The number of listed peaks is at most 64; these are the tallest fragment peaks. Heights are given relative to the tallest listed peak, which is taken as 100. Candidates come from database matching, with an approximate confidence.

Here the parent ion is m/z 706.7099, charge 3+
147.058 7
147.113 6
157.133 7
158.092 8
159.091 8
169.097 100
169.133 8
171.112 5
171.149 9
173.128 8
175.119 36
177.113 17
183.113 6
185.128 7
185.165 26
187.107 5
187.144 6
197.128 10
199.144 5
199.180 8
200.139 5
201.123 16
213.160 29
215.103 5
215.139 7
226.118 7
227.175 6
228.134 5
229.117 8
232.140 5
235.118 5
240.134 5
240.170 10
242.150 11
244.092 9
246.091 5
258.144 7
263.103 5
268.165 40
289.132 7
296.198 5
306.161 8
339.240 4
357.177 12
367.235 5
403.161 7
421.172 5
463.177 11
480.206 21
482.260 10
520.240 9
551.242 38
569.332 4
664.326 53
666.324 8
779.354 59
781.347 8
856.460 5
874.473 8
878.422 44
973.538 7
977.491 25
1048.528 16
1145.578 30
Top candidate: VLLQDFTGVPAVVDLAC[Propionamide]MR 90%
Mods: propionamide on C17
Chemical formula: C94H156N24O27S2
Intensity explained: 84%
Cleavages seen: 13 of 18
Stretches of unproven order: V1-L2, L3-D5, F6-G8
Ion assignments:
147.058 7 n/a
147.113 6 n/a
157.133 7 internal LA-CO
158.092 8 y1-NH3
159.091 8 n/a
169.097 100 internal PA
169.133 8 internal VP-CO
171.112 5 internal AV
171.149 9 internal VV-CO
173.128 8 n/a
175.119 36 y1
177.113 17 n/a
183.113 6 n/a
185.128 7 internal LA
185.165 26 a2
187.107 5 internal VD-CO
187.144 6 n/a
197.128 10 internal VP
199.144 5 internal VV
199.180 8 internal LL-CO
200.139 5 n/a
201.123 16 internal DL-CO
213.160 29 b2
215.103 5 internal VD
215.139 7 n/a
226.118 7 n/a
227.175 6 internal LL
228.134 5 n/a
229.117 8 internal DL
232.140 5 n/a
235.118 5 n/a
240.134 5 internal TGV-H2O
240.170 10 n/a
242.150 11 internal LQ
244.092 9 internal QD
246.091 5 internal AC[Propionamide]
258.144 7 internal TGV
263.103 5 internal DF
268.165 40 internal VPA
289.132 7 y2-NH3
296.198 5 n/a
306.161 8 y2
339.240 4 n/a
357.177 12 internal LQD
367.235 5 internal VPAV
403.161 7 n/a
421.172 5 internal DFTG
463.177 11 y3-NH3
480.206 21 y3
482.260 10 internal PAVVD
520.240 9 n/a
551.242 38 y4
569.332 4 b5
664.326 53 y5
666.324 8 n/a
779.354 59 y6
781.347 8 n/a
856.460 5 b8-H2O
874.473 8 b8
878.422 44 y7
973.538 7 b9
977.491 25 y8
1048.528 16 y9
1145.578 30 y10

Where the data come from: Peptides were generated by digestion with trypsin. Fragmentation = HCD.